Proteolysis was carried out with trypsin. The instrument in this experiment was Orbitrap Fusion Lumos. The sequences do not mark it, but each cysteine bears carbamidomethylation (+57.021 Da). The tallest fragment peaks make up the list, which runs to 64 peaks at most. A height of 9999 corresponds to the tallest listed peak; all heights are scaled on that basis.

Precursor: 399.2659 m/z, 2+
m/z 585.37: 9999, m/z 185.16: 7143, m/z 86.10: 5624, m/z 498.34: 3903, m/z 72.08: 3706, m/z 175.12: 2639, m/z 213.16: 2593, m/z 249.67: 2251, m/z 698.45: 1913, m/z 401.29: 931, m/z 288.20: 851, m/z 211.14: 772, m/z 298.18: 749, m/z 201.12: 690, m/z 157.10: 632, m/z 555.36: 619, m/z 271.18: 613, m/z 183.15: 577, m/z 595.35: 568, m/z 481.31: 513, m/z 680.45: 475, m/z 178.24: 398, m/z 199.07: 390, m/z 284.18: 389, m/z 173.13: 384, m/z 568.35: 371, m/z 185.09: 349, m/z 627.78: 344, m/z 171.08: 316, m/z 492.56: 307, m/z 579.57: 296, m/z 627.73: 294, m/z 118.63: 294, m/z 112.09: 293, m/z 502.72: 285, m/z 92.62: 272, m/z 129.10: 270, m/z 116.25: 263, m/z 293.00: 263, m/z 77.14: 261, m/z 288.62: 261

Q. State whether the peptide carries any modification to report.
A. None to report.

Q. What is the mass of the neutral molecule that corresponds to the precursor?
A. 796.517 Da, where the mass equals 2 times (m/z − 1.00728).

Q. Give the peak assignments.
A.
* 175.12 = y1
* 288.20 = y2
* 401.29 = y3
* 498.34 = y4
* 249.67 = y4 2+
* 585.37 = y5
* 698.45 = y6
* 213.16 = b2
* 271.18 = y2-NH3
* 481.31 = y4-NH3
* 568.35 = y5-NH3
* 284.18 = y5-H2O 2+
* 680.45 = y6-H2O
* 185.16 = a2
* 157.10 = internal SP-CO
* 173.13 = internal LS-CO
* 183.15 = internal PL-CO
* 185.09 = internal SP
* 201.12 = internal LS
* 211.14 = internal PL
* 298.18 = internal LSP
* 72.08 = imm(V)
* 86.10 = imm(L/I)
* 112.09 = imm(R-NH3)

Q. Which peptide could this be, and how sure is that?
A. VLSPLLR
Confidence in the match: almost certain
Could also be: none

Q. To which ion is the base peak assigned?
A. The annotation at m/z 585.37 is y5, which stands for the last 5 residues (SPLLR), charge 1+.

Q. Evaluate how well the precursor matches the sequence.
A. Theoretical m/z 399.2658; mass error +0.2 ppm.

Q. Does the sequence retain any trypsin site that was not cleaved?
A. The peptide contains none.